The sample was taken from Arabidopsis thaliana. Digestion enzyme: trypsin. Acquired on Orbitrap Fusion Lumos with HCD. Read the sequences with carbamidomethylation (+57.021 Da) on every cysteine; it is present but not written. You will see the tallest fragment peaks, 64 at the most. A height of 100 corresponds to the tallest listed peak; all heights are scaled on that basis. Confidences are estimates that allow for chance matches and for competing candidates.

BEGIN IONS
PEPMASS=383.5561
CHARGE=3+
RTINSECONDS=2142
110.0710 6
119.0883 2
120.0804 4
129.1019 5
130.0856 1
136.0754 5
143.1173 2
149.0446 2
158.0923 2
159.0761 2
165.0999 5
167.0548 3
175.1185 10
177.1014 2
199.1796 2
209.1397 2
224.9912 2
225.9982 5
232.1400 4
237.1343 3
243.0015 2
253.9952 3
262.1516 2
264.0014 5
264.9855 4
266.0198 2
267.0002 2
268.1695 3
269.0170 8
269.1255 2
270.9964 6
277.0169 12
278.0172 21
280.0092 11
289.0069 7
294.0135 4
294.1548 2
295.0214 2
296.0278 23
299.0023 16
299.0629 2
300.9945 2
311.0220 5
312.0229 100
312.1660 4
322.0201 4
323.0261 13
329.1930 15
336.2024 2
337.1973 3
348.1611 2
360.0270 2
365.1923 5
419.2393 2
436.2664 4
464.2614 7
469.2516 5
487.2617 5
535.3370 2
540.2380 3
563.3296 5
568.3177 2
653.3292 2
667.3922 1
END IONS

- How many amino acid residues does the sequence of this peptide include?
  Peptide length = 12 residues.

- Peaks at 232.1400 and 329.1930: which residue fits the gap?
  The interval measures 97.0530 and matches proline (P), residue mass 97.0528.

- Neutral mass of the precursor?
  Result 1147.646 Da; calc: (m/z − 1.00728) × 3.

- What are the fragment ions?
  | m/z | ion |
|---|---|
| 110.07 | imm(H) |
| 158.09 | y1-NH3 |
| 165.10 | y3^2+ |
| 175.12 | y1 |
| 232.14 | y2 |
| 312.17 | y3-NH3 |
| 329.19 | y3 |
| 337.20 | a4 |
| 365.19 | b4 |
| 436.27 | a5 |
| 464.26 | b5 |
| 469.25 | y5-H2O |
| 487.26 | y5 |
| 535.34 | a6 |
| 563.33 | b6 |
| 568.32 | y6-H2O |
| 667.39 | y7-H2O |

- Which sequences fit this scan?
  AGVHVVVGTPGR
Reliability: almost certain, 99%

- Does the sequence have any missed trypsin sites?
  Zero missed sites.

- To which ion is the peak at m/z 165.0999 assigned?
  Peak at m/z 165.0999, assigned y3^2+: the last 3 residues (PGR), charge 2+.

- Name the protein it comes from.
  Eukaryotic initiation factor 4A-1 (EIF4A1, P41376), residues 156 to 167 (not unique: other genes encoding it, 5).